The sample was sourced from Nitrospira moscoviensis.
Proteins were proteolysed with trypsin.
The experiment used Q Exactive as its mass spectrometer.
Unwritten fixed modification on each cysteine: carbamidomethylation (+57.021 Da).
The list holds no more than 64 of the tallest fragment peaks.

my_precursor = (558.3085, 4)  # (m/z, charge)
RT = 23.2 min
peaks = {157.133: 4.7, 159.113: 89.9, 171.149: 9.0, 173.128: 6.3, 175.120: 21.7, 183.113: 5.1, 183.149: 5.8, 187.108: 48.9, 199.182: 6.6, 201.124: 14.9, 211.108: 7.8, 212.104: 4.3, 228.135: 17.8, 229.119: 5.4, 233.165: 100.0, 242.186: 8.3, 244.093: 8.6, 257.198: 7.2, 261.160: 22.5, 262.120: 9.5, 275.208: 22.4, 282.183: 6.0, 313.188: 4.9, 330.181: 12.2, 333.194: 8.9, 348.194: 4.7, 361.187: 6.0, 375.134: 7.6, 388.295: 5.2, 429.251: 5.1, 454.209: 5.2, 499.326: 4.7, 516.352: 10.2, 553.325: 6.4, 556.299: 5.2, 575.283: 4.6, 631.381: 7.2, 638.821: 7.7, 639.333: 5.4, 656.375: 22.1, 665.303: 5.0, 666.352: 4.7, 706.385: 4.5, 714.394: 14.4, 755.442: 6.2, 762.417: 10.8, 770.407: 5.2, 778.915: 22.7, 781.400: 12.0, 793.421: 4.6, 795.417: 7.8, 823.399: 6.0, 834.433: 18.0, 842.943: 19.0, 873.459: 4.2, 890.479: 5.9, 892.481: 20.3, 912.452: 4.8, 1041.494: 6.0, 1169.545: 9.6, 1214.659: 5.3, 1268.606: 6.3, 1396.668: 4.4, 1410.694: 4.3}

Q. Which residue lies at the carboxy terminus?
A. K (lysine).

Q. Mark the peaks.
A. 275.21 is y2 | 388.30 is y3 | 516.35 is y4 | 631.38 is y5 | 762.42 is y6 | 890.48 is y7 | 1214.66 is y10 | 714.39 is y12(2+) | 778.92 is y13(2+) | 842.94 is y14(2+) | 892.48 is y15(2+) | 261.16 is b2 | 348.19 is b3 | 257.20 is y2-18 | 499.33 is y4-17 | 873.46 is y7-17 | 770.41 is y13-17(2+) | 834.43 is y14-17(2+) | 330.18 is b3-18 | 429.25 is b4-18 | 656.38 is b6-18 | 233.17 is a2 | 159.11 is internal SV-28 | 173.13 is internal LS-28 | 183.11 is internal LS-18 | 187.11 is internal SV | 201.12 is internal LS | 212.10 is internal PN | 228.14 is internal VQ | 242.19 is internal IK | 244.09 is internal DQ | 375.13 is internal QMD

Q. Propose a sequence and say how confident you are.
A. FLSVVQEGRPNLQMDQIKK - 99%

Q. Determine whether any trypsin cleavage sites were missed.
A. Yes: after K18 (1 in all).